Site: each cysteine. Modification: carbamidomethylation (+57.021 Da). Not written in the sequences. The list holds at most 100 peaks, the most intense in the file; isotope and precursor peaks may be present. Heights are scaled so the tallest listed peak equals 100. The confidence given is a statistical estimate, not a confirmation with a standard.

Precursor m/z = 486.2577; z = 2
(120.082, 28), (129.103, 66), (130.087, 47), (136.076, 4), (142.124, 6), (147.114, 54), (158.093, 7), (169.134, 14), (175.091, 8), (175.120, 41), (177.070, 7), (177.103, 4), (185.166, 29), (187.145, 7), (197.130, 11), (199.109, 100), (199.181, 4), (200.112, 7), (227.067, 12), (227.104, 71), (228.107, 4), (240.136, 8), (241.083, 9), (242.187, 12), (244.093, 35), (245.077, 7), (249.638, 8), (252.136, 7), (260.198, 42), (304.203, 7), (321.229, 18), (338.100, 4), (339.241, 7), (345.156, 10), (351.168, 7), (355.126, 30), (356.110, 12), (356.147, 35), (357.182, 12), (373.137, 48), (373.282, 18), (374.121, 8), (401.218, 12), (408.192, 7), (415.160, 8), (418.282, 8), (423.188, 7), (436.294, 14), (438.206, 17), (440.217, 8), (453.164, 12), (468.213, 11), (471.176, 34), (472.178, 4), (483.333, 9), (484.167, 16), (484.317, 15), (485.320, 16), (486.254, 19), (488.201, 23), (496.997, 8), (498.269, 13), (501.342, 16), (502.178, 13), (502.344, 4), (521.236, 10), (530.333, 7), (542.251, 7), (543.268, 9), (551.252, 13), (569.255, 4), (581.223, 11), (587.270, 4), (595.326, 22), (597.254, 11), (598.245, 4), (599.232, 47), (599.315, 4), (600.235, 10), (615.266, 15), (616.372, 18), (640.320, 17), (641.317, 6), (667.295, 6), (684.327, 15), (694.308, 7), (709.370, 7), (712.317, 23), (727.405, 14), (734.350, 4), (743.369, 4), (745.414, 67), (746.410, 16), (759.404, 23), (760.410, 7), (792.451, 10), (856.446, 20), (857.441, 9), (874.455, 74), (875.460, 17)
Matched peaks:
mz,ion
147.114,y1 +K
260.198,y2 +L
373.282,y3 +I
501.342,y4 +Q
616.372,y5 +D
745.414,y6 +E
874.455,y7 +E
227.104,b2 +PE
356.147,b3 +E
471.176,b4 +D
599.232,b5 +Q
712.317,b6 +I
129.103,y1-H2O
130.087,y1-NH3
242.187,y2-H2O
483.333,y4-H2O
484.317,y4-NH3
727.405,y6-H2O
856.446,y7-H2O
453.164,b4-H2O
581.223,b5-H2O
694.308,b6-H2O
199.109,a2
684.327,a6
227.067,int ED-H2O
244.093,int DQ
245.077,int ED
355.126,int EDQ-H2O
356.110,int EED-H2O
373.137,int EDQ
374.121,int EED
502.178,int EEDQ
200.112,a2 iso1
228.107,b2 iso1
472.178,b4 iso1
502.344,y4 iso1
600.235,b5 iso1
746.410,y6 iso1
875.460,y7 iso1
Top candidate: PEEDQILK - 99%
Theoretical neutral mass: 970.4971 Da | Bond coverage: 7 of 7 | Source protein: Tyrosine-protein kinase BTK (BTK, Q06187) | Taxon: Homo sapiens

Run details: Biological source: Homo sapiens. Fragmentation mode: HCD.